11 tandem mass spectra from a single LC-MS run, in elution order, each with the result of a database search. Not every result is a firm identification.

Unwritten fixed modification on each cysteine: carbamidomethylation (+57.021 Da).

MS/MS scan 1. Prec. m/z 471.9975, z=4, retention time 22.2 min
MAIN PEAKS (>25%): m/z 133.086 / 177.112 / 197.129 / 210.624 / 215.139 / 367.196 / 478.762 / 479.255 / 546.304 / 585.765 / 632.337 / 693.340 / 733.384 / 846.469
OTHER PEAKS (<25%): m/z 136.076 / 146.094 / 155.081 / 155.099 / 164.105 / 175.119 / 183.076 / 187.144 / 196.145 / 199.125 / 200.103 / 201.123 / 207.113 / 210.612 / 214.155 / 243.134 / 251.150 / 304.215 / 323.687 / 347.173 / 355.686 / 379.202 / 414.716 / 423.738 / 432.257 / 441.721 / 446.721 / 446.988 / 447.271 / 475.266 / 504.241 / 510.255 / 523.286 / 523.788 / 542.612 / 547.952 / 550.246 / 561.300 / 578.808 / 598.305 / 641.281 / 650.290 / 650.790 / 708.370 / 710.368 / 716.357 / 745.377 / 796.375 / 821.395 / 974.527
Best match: EILHAM[+15.9949]QAQITAEREK with an M+1 precursor (99%)
Assigned peaks: 733.384 (y6), 215.139 (a2), 632.337 (y5), 479.255 (y8-NH3(2+)), 367.196 (y6(2+)), 546.304 (b5-H2O), 846.469 (y7), 693.340 (b6-H2O), 478.762 (y8-H2O(2+)), 423.738 (y7(2+)), 821.395 (b7-H2O), 475.266 (b4-H2O), 561.300 (y4), 347.173 (b6-H2O(2+)), 251.150 (LH internal), 200.103 (QA internal), 523.788 (y9(2+) isotope), 432.257 (y3), 578.808 (y10-NH3(2+)), 547.952 (y14(3+)), 716.357 (y6-NH3), 523.286 (y9(2+)), 243.134 (b2), 974.527 (y8), 510.255 (y13(3+)), 446.721 (b8-H2O(2+))

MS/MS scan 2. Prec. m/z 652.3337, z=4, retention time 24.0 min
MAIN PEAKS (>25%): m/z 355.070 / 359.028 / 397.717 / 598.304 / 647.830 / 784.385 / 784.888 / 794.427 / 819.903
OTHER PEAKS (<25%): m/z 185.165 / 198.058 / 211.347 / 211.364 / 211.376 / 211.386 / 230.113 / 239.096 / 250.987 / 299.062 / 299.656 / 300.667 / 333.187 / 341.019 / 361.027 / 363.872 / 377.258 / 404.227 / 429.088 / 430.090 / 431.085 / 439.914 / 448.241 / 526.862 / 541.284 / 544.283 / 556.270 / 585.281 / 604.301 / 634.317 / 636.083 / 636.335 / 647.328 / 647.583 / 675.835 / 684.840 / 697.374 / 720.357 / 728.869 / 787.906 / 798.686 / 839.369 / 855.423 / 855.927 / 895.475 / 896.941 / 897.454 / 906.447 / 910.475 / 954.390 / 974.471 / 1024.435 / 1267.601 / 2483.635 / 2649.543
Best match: M[+15.9949]RNPLSSTAHGVTAQAATPVGHATGR with an M+2 precursor (99%)
Assigned peaks: 794.427 (y8), 397.717 (y8(2+)), 784.888 (b15(2+) isotope), 784.385 (b15(2+)), 819.903 (b16(2+)), 647.830 (p-H2O(4+) 2nd isotope), 598.304 (y6), 720.357 (b14(2+)), 855.927 (b17(2+) isotope), 895.475 (y9), 697.374 (y7), 647.328 (p-H2O(4+)), 634.317 (b12(2+)), 541.284 (y5), 684.840 (b13(2+)), 675.835 (b13-H2O(2+)), 855.423 (b17(2+)), 974.471 (b9), 647.583 (p-H2O(4+) isotope), 896.941 (b18-H2O(2+)), 404.227 (y4), 448.241 (y9(2+)), 910.475 (b9-CH4SO), 604.301 (b18(3+)), 299.656 (y6(2+)), 333.187 (y3), 556.270 (b10(2+)), 230.113 (ATG internal), 544.283 (y17(3+))

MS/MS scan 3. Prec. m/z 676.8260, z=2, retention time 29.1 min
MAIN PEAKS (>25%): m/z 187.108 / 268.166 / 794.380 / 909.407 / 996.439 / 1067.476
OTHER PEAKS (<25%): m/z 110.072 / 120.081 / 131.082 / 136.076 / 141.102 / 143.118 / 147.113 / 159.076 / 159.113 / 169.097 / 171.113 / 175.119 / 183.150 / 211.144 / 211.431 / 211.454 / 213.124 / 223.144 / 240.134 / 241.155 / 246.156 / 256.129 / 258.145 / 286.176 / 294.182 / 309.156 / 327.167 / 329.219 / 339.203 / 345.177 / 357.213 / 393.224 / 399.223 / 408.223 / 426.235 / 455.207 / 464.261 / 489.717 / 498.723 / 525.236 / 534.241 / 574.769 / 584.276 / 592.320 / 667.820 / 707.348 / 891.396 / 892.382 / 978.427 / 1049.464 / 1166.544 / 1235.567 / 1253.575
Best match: VSVASN[+0.9840]SDQAFAR (99%)
Assigned peaks: 996.439 (y9), 1067.476 (y10), 268.166 (b3-H2O), 909.407 (y8), 187.108 (b2), 794.380 (y7), 159.113 (a2), 286.176 (b3), 592.320 (y5), 498.723 (y9(2+)), 258.145 (SVA internal), 707.348 (y6), 171.113 (VA internal), 1166.544 (y11), 175.119 (y1), 357.213 (b4), 169.097 (b2-H2O), 246.156 (y2), 143.118 (VA-CO internal), 1049.464 (y10-H2O), 525.236 (y10-H2O(2+)), 978.427 (y9-H2O), 393.224 (y3), 1253.575 (y12), 329.219 (a4), 464.261 (y4), 534.241 (y10(2+)), 159.076 (AS internal), 240.134 (SVA-H2O internal), 574.769 (y11-H2O(2+)), 892.382 (y8-NH3), 455.207 (y8(2+)), 426.235 (b5-H2O), 339.203 (b4-H2O), 345.177 (SVAS internal), 489.717 (y9-H2O(2+)), 891.396 (y8-H2O), 667.820 (p-H2O(2+)), 131.082 (AS-CO internal), 120.081 (immonium F), 1235.567 (y12-H2O)

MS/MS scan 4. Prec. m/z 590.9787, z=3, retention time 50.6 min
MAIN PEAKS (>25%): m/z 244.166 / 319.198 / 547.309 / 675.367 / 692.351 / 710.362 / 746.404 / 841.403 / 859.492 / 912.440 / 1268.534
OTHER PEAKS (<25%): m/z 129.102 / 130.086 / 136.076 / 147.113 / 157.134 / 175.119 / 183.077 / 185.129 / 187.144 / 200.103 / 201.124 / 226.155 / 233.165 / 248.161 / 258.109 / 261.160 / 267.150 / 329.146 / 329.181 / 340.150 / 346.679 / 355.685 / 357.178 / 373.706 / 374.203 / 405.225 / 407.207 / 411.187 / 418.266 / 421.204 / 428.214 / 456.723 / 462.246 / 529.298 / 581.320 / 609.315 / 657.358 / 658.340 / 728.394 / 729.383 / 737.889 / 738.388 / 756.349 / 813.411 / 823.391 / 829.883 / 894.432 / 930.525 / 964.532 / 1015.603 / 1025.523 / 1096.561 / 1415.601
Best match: [+26.0157]-AGLHGFTMALAQEVATK (65%)
Assigned peaks: 912.440 (b9), 746.404 (y7), 710.362 (b7), 675.367 (y6), 841.403 (b8), 692.351 (b7-H2O), 547.309 (y5), 859.492 (y8), 319.198 (y3), 823.391 (b8-H2O), 658.340 (y6-NH3), 418.266 (y4), 147.113 (y1), 609.315 (b6), 248.161 (y2), 1025.523 (b10), 930.525 (y9), 456.723 (b9(2+)), 405.225 (b4), 129.102 (y1-H2O), 157.134 (AL-CO internal), 462.246 (b5), 200.103 (AQ internal), 185.129 (AL internal), 329.146 (AQE internal), 346.679 (b7-H2O(2+)), 421.204 (b8(2+)), 657.358 (y6-H2O), 329.181 (y6-H2O(2+)), 428.214 (AQEV internal), 258.109 (QE internal), 813.411 (a8), 729.383 (y7-NH3), 355.685 (b7(2+)), 728.394 (y7-H2O), 1096.561 (b11), 130.086 (y1-NH3), 894.432 (b9-H2O), 581.320 (a6), 357.178 (QEV internal), 201.124 (y4-NH3(2+)), 529.298 (y5-H2O), 373.706 (y7(2+))

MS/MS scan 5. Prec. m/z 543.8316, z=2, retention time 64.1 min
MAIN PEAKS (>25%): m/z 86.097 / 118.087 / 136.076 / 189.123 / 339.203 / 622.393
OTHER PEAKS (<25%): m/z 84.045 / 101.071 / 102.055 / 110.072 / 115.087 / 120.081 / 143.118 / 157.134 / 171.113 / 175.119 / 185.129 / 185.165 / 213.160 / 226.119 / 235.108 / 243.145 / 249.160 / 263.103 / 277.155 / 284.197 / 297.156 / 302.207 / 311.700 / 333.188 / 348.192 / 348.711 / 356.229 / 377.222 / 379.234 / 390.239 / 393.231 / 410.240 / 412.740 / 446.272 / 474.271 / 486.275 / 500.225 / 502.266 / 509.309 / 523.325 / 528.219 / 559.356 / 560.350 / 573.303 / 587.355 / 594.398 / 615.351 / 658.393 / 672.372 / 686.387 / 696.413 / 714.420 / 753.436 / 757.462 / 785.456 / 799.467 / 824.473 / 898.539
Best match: IVAPQLYIAV (99%)
Assigned peaks: 86.097 (immonium L/I), 189.123 (y2), 118.087 (y1), 136.076 (immonium Y), 622.393 (b6), 339.203 (PQL internal), 185.165 (a2), 785.456 (b7), 226.119 (PQ internal), 213.160 (b2), 502.266 (PQLY internal), 686.387 (PQLYIA internal), 615.351 (PQLYI internal), 185.129 (IA internal), 509.309 (b5), 277.155 (LY internal), 410.240 (APQL internal), 249.160 (LY-CO internal), 284.197 (b3), 101.071 (immonium Q), 157.134 (IA-CO internal), 297.156 (APQ internal), 171.113 (y2-H2O), 898.539 (b8), 757.462 (a7), 390.239 (LYI internal), 84.045 (immonium Q-NH3), 348.192 (YIA internal), 594.398 (a6), 302.207 (y3)

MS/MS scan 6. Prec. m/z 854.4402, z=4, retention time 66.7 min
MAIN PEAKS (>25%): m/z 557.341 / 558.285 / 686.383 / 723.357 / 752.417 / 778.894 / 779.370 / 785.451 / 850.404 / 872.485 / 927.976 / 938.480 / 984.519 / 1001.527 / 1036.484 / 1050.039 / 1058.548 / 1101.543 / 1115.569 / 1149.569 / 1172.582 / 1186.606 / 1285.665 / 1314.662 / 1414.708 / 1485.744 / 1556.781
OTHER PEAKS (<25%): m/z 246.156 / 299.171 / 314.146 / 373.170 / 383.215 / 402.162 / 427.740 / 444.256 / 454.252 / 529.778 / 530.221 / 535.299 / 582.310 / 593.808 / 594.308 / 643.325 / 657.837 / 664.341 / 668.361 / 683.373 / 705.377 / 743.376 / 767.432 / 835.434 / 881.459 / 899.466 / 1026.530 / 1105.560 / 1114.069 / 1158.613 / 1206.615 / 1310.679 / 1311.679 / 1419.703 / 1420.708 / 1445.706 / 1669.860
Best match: RSSLIEVSEGGAQMLGQIAAELAYGEGLQAHAR with an M+2 precursor (99%)
Assigned peaks: 927.976 (y18(2+)), 686.383 (b6), 785.451 (b7), 938.480 (y9), 1101.543 (y10), 1172.582 (y11), 557.341 (b5), 984.519 (y19(2+)), 1115.569 (b11), 1186.606 (b12), 1314.662 (b13), 1001.527 (b9), 1556.781 (y15), 1285.665 (y12), 752.417 (y7), 1485.744 (y14), 1050.039 (y20(2+)), 1414.708 (y13), 778.894 (y15(2+)), 872.485 (b8), 723.357 (b14(2+)), 558.285 (b11(2+)), 1058.548 (b10), 835.434 (y16(2+)), 1105.560 (y21-NH3(2+)), 454.252 (y4), 1114.069 (y21(2+)), 582.310 (y5), 657.837 (b13(2+)), 529.778 (b10(2+)), 299.171 (LGQ internal), 1445.706 (b14), 881.459 (y8), 743.376 (y14(2+)), 1206.615 (y24(2+)), 594.308 (b12(2+) isotope), 1419.703 (y28-H2O(2+)), 444.256 (b4), 383.215 (y3), 373.170 (VSEG internal), 899.466 (y17(2+)), 314.146 (b3-NH3), 593.808 (b12(2+)), 1669.860 (y16), 246.156 (y2), 1158.613 (a12), 427.740 (b8-H2O(2+))

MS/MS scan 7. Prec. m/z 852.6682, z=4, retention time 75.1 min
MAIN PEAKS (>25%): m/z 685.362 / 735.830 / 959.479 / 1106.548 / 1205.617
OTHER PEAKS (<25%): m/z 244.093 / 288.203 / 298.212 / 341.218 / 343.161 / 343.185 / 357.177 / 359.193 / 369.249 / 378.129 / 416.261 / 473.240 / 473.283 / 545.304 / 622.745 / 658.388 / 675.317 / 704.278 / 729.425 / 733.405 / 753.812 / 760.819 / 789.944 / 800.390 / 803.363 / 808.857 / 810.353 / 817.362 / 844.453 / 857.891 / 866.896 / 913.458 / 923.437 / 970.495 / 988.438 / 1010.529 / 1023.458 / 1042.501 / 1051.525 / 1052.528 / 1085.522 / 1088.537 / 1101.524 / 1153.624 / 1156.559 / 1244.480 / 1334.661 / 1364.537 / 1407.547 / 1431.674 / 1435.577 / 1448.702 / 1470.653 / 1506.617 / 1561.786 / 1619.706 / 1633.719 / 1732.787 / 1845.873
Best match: LLAAGSEMAHASESDYVIINEVFDDALEQLR with an M+1 precursor (99%)
Assigned peaks: 1106.548 (y9), 959.479 (y8), 735.830 (b15(2+)), 1205.617 (y10), 817.362 (b16(2+)), 1448.702 (y12), 844.453 (y7), 545.304 (y4), 866.896 (b17(2+)), 729.425 (y6), 244.093 (NE internal), 658.388 (y5), 416.261 (y3), 298.212 (b3), 1732.787 (b17), 357.177 (INE internal), 1470.653 (b15), 1334.661 (y11), 288.203 (y2), 343.161 (NEV internal), 1561.786 (y13), 1633.719 (b16), 923.437 (b18(2+)), 1088.537 (y9-H2O), 1052.528 (b11), 369.249 (b4), 857.891 (b17-H2O(2+)), 378.129 (FDD internal), 1431.674 (b27(2+)), 1101.524 (b21(2+)), 341.218 (IIN internal), 1845.873 (b18)

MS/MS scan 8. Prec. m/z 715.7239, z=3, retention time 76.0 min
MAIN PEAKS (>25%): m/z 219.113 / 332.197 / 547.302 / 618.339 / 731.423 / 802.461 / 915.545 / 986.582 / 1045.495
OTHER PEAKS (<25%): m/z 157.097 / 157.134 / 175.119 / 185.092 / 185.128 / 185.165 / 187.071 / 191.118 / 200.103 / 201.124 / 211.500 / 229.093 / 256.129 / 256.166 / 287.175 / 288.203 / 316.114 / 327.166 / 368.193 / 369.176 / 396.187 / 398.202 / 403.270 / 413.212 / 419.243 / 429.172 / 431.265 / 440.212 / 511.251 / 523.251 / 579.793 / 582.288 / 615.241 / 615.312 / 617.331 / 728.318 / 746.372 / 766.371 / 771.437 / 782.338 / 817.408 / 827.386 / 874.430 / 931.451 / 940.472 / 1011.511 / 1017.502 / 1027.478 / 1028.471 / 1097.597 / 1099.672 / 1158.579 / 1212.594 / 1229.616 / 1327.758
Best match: FALVGEEAGGNLAIALAQMLR with an M+1 precursor (99%)
Assigned peaks: 802.461 (y7), 618.339 (y5), 915.545 (y8), 731.423 (y6), 1045.495 (b11), 986.582 (y9), 219.113 (b2), 547.302 (y4), 332.197 (b3), 1229.616 (b13), 175.119 (y1), 185.128 (AL internal), 157.134 (AL-CO internal), 431.265 (b4), 1158.579 (b12), 288.203 (y2), 419.243 (y3), 403.270 (a4), 191.118 (a2), 817.408 (b8), 617.331 (b6), 931.451 (b10), 746.372 (b7), 1212.594 (b13-NH3), 1028.471 (b11-NH3), 229.093 (GGN internal), 157.097 (VG internal), 200.103 (AQ internal), 256.166 (AIA internal), 1017.502 (a11), 1027.478 (b11-H2O), 874.430 (b9), 187.071 (GE internal), 1327.758 (y13), 1099.672 (y10), 316.114 (GEE internal)

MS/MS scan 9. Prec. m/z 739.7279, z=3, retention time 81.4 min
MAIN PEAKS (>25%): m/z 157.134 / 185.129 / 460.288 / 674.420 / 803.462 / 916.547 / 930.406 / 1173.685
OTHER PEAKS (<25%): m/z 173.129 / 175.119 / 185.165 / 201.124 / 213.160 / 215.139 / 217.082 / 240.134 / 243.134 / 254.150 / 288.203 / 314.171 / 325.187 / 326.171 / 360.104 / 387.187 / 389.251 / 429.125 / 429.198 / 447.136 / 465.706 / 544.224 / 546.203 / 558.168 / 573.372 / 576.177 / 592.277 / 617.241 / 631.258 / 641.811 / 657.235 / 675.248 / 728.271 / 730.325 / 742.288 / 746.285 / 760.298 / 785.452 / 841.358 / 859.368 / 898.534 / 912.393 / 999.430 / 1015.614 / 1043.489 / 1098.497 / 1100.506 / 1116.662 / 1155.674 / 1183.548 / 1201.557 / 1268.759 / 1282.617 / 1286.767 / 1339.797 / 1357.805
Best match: ALEDDSEVALGTVIETLATLR with an M+1 precursor (99%)
Assigned peaks: 916.547 (y8), 803.462 (y7), 674.420 (y6), 157.134 (a2), 460.288 (y4), 185.129 (b2), 1173.685 (y11), 930.406 (b9), 573.372 (y5), 859.368 (b8), 389.251 (y3), 1015.614 (y9), 1155.674 (y11-H2O), 1183.548 (b12-H2O), 175.119 (y1), 243.134 (LE internal), 760.298 (b7), 1043.489 (b10), 1116.662 (y10), 215.139 (TL internal), 1339.797 (y13-H2O), 785.452 (y7-H2O), 841.358 (b8-H2O), 1268.759 (y12-H2O), 912.393 (b9-H2O), 898.534 (y8-H2O), 314.171 (b3), 288.203 (y2), 1100.506 (b11), 1282.617 (b13-H2O), 201.124 (TV internal), 544.224 (b5), 1357.805 (y13), 1286.767 (y12), 185.165 (VI-CO internal), 447.136 (EDDS internal), 173.129 (TV-CO internal), 742.288 (b7-H2O), 631.258 (b6), 387.187 (SEVA internal), 213.160 (VI internal), 360.104 (EDD internal), 1201.557 (b12), 429.198 (b4), 217.082 (SE internal)

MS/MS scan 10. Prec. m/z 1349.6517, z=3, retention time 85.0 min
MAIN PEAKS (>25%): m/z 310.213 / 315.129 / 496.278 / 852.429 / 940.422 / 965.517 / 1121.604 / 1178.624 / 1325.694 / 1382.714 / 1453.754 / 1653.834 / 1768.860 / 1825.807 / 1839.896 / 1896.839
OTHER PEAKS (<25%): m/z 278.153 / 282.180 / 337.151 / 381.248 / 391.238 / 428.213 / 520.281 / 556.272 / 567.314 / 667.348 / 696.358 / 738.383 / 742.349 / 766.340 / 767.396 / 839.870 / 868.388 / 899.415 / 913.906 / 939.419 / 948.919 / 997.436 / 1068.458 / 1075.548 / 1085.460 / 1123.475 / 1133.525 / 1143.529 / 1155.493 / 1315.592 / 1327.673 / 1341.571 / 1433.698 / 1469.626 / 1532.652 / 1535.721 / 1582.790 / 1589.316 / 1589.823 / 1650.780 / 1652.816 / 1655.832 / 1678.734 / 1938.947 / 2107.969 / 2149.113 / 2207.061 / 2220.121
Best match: ADQIQWSEGKGDTDFFAPIVADAEAGFGGVLNAFELMK with an M+2 precursor (99%)
Assigned peaks: 1382.714 (y13), 1178.624 (y11), 1896.839 (b17), 1453.754 (y14), 1839.896 (y18), 1121.604 (y10), 1325.694 (y12), 965.517 (y8), 496.278 (PIVAD internal), 1653.834 (y16), 1825.807 (b16), 852.429 (y7), 315.129 (b3), 940.422 (b8-H2O), 1768.860 (y17), 310.213 (PIV internal), 1582.790 (y15), 2149.113 (y21), 520.281 (y4), 381.248 (APIV internal), 667.348 (y5), 278.153 (y2), 428.213 (b4), 1938.947 (y19), 738.383 (y6), 391.238 (y3), 567.314 (PIVADA internal), 742.349 (b6), 948.919 (b17(2+)), 556.272 (b5), 282.180 (API internal), 1678.734 (b15), 1315.592 (b12), 839.870 (b15(2+)), 766.340 (b14(2+)), 2220.121 (y22)

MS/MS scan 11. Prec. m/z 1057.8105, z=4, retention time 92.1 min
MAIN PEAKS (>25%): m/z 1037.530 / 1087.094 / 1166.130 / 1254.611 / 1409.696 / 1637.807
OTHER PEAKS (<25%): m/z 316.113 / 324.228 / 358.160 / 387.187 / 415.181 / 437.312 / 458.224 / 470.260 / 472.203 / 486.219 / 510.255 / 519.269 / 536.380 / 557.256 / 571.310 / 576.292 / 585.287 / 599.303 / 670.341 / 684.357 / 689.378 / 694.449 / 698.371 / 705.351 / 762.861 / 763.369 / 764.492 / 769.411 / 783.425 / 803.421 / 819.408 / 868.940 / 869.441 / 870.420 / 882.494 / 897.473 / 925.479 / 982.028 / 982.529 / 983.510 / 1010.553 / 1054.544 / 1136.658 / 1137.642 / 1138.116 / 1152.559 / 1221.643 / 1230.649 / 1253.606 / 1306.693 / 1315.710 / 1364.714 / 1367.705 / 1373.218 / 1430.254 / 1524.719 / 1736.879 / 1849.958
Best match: AEDVALALNLDELLDGIEGTPLLLVLDGVTDPHNLGACLR with an M+3 precursor (99%)
Assigned peaks: 1037.530 (y9), 1087.094 (y20(2+)), 1409.696 (y13), 1637.807 (y15), 1254.611 (b12), 1166.130 (y22(2+)), 670.341 (b7), 1253.606 (y11), 599.303 (b6), 1524.719 (y14), 486.219 (b5), 316.113 (b3), 1230.649 (y23(2+)), 519.269 (y4), 415.181 (b4), 783.425 (b8), 576.292 (y5), 1152.559 (y10), 819.408 (y15(2+)), 869.441 (y16(2+) isotope), 1736.879 (y16), 324.228 (PLL internal), 925.479 (y17(2+)), 868.940 (y16(2+)), 1221.643 (y23-H2O(2+)), 536.380 (PLLLV internal), 1010.553 (b10), 437.312 (PLLL internal), 705.351 (y13(2+)), 387.187 (a4), 982.529 (y18(2+) isotope), 1364.714 (y26-NH3(2+)), 1373.218 (y26(2+)), 458.224 (a5), 1367.705 (b13), 1849.958 (y17), 803.421 (y7), 1315.710 (y25(2+)), 689.378 (y6), 763.369 (y14(2+) isotope), 897.473 (b9), 762.861 (y14(2+)), 982.028 (y18(2+)), 571.310 (a6), 472.203 (NLDE internal), 1306.693 (y25-H2O(2+)), 358.160 (LDE internal)

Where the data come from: The sample comes from Cupriavidus necator H16. The study asks how the chemolithoautotroph Cupriavidus necator H16 allocates its proteome across growth conditions. Cells were grown in chemostats limited by fructose, formate, succinate or ammonium, with the dilution (growth) rate raised stepwise from 0.05 to 0.25 per hour. Steady-state proteomes were quantified label-free and used to constrain a resource balance analysis model. Conditions of this sample: strain: H16 (DSM 428); genome: GCA_000009285.2; material: whole cells; setting: chemostat steady state; medium: minimal medium, ammonium limitation (fructose carbon source); dilution rate: 0.25 per hour. Peptides were generated by digestion with trypsin. MS/MS on Q Exactive HF, fragmentation by HCD.